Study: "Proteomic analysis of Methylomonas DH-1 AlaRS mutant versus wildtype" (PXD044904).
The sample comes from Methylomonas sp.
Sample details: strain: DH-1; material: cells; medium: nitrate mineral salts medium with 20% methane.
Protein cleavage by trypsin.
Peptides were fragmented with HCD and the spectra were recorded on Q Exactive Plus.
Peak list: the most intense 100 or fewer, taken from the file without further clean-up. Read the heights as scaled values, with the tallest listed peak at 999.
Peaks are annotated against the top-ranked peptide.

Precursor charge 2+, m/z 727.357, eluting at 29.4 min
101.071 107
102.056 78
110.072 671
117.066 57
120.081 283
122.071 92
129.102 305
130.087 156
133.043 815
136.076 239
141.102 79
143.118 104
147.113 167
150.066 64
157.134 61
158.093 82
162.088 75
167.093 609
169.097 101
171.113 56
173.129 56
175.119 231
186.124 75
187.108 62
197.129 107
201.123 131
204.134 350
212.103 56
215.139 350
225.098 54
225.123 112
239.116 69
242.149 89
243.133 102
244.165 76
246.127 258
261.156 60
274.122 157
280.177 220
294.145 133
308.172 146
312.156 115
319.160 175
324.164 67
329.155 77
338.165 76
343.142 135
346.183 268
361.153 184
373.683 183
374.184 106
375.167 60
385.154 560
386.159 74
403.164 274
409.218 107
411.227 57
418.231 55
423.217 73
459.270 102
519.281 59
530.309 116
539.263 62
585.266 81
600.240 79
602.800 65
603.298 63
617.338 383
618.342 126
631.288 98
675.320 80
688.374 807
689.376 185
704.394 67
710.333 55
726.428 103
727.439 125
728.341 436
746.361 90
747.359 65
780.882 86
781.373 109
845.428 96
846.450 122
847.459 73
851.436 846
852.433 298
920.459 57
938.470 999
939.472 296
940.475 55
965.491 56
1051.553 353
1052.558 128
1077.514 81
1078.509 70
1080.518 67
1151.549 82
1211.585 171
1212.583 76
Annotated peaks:
mz,ion
175.119,y1 +R
346.183,y4 +GGG
459.270,y5 +I
530.309,y6 +A
617.338,y7 +S
688.374,y8 +A
851.436,y9 +Y
938.470,y10 +S
1051.553,y11 +L
1211.585,y12 +C[Carbamidomethyl]
243.133,b2 +EL
403.164,b3 +C[Carbamidomethyl]
158.093,y1-NH3
329.155,y4-NH3
920.459,y10-H2O
225.123,b2-H2O
385.154,b3-H2O
585.266,b5-H2O
102.056,a1
215.139,a2
375.167,a3
143.118,IG-CO internal
171.113,IG internal
173.129,LS-CO internal
201.123,LS internal
242.149,AIG internal
246.127,LC[Carbamidomethyl]-CO internal
274.122,LC[Carbamidomethyl] internal
343.142,C[Carbamidomethyl]LS-H2O internal
361.153,C[Carbamidomethyl]LS internal
133.043,imm C(cam)
136.076,imm Y
386.159,b3-H2O 13C
618.342,y7 13C
689.376,y8 13C
852.433,y9 13C
939.472,y10 13C
940.475,y10 13C2
1052.558,y11 13C
1212.583,y12 13C
First choice: ELC[Carbamidomethyl]LSYASAIGGGR, probability 99%
Modified residues: carbamidomethylation on C3 | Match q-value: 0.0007 | Protein match: Ketol-acid reductoisomerase (NADP(+)) (ilvC, A0A177NXY8) | Location: 162-175 | Observed mass: 1452.699 Da | Order not fixed by the main ion series: E1-L2